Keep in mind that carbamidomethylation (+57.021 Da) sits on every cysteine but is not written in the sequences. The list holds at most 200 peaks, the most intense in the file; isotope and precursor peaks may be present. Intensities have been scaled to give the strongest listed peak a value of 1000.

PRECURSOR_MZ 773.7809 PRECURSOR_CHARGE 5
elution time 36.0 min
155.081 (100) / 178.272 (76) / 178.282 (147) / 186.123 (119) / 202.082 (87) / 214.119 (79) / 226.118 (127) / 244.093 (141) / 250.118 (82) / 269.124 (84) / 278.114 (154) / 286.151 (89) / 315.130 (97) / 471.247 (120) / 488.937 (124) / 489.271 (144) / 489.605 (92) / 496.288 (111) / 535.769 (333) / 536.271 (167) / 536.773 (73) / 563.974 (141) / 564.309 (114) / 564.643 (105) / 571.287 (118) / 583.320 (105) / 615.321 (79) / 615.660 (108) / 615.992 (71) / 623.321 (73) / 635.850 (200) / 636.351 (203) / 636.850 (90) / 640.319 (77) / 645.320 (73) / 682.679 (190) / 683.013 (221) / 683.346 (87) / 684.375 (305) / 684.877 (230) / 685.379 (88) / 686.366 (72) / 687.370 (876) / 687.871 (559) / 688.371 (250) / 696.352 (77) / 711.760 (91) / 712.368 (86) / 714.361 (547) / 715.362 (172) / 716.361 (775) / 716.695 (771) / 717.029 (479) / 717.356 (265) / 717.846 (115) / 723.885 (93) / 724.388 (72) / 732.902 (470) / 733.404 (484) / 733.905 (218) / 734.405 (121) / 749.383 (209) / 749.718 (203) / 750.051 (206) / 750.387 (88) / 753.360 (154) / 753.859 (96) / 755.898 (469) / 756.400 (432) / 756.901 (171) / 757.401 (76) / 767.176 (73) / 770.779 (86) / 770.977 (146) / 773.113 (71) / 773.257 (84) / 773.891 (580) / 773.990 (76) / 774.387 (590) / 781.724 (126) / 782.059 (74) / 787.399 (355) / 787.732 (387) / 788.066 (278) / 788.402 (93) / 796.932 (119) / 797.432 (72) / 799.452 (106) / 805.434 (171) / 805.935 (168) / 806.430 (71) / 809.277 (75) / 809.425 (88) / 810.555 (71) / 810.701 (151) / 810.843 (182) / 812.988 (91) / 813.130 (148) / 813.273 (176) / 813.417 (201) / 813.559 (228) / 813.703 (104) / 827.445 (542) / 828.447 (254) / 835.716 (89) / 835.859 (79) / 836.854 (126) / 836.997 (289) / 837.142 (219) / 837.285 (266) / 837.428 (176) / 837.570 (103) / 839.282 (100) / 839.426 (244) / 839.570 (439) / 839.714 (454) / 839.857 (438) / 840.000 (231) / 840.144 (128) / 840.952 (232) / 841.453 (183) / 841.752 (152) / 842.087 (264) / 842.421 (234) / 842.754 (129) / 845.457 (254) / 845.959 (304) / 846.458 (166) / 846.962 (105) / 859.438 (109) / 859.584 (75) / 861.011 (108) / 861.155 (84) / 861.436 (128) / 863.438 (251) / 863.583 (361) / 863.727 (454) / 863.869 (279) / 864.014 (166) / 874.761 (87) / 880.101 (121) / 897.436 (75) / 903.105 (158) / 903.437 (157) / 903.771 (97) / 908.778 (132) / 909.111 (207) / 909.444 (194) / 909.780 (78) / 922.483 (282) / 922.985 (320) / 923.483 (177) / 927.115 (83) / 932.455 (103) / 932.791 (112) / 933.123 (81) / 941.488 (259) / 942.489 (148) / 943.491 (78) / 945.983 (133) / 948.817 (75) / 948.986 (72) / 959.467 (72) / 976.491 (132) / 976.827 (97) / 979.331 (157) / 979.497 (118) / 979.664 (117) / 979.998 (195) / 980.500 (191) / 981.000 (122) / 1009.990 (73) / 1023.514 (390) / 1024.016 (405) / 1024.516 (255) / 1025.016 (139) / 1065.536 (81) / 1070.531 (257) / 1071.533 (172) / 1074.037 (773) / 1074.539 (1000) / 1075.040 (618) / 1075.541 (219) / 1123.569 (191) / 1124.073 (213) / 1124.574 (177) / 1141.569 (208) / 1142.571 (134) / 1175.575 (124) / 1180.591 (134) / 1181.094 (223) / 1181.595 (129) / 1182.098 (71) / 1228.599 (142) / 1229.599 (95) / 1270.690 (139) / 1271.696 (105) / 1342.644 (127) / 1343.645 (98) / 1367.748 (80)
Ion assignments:
y13++	687.370
y14++	755.898
y15++	805.434
y16++	840.952
y17++	922.483
y17+++	615.321
y19++	1023.514
y19+++	682.679
y20++	1074.037
y20+++	716.361
y21++	1123.569
y21+++	749.383
y22++	1180.591
y22+++	787.399
y23+++	841.752
y25+++	908.778
y26+++	932.455
b2	286.151
b4	496.288
b5	583.320
b6	714.361
b7	827.445
b8	941.488
b8++	471.247
b9	1070.531
b9++	535.769
b10	1141.569
b10++	571.287
b11	1228.599
b12	1342.644
b13++	753.360
y8-NH3	845.457
b2-NH3	269.124
b6-H2O	696.352
a6	686.366
a7	799.452
internal NV-CO	186.123
internal SN	202.082
internal NV	214.119
internal NE	244.093
internal NY-CO	250.118
internal NY	278.114
internal NEA	315.130
b9++ isotope	536.271
b9++ 2nd isotope	536.773
y17+++ isotope	615.660
y17+++ 2nd isotope	615.992
y19+++ isotope	683.013
y19+++ 2nd isotope	683.346
y13++ isotope	687.871
y13++ 2nd isotope	688.371
b6 isotope	715.362
y20+++ isotope	716.695
y20+++ 2nd isotope	717.029
y21+++ isotope	749.718
y21+++ 2nd isotope	750.051
y21+++ 3rd isotope	750.387
b13++ isotope	753.859
y14++ isotope	756.400
y14++ 2nd isotope	756.901
y14++ 3rd isotope	757.401
y22+++ isotope	787.732
y22+++ 2nd isotope	788.066
y22+++ 3rd isotope	788.402
y15++ isotope	805.935
y15++ 2nd isotope	806.430
b7 isotope	828.447
y16++ isotope	841.453
y23+++ isotope	842.087
y23+++ 2nd isotope	842.421
y23+++ 3rd isotope	842.754
y8-NH3 isotope	846.458
y25+++ isotope	909.111
y25+++ 2nd isotope	909.444
y25+++ 3rd isotope	909.780
y17++ isotope	922.985
y17++ 2nd isotope	923.483
y26+++ isotope	932.791
y26+++ 2nd isotope	933.123
b8 isotope	942.489
b8 2nd isotope	943.491
y19++ isotope	1024.016
y19++ 2nd isotope	1024.516
y19++ 3rd isotope	1025.016
b9 isotope	1071.533
y20++ isotope	1074.539
y20++ 2nd isotope	1075.040
y20++ 3rd isotope	1075.541
y21++ isotope	1124.073
y21++ 2nd isotope	1124.574
b10 isotope	1142.571
y22++ isotope	1181.094
y22++ 2nd isotope	1181.595
y22++ 3rd isotope	1182.098
b11 isotope	1229.599
b12 isotope	1343.645
Matches:
- ERPISMINEASNYNVTSDYAVHPMSPVGRTSRASK, probability 99%
Modified residues: none
Elemental formula: C163H262N50O55S2
Monoisotopic mass: 3863.8683 Da
Precursor mass error: -0.0 ppm
Intensity explained: 56%
Cleavages seen: 19 of 34
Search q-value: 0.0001
Measured neutral mass: 3863.868 Da
Order not fixed by the main ion series: E1-R2, P3-I4, S17-D18, P23-K35

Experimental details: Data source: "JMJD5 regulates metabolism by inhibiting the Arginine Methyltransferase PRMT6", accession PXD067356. Species listed for the study: Homo sapiens and Mus musculus. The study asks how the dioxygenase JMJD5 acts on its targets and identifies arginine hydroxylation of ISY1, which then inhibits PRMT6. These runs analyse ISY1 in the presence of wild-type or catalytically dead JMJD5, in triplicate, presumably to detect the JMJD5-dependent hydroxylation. The sample: genotype: JMJD5 wild type. Digestion of the proteins employed trypsin. Tandem mass spectra were obtained on Orbitrap Fusion Lumos by means of HCD fragmentation.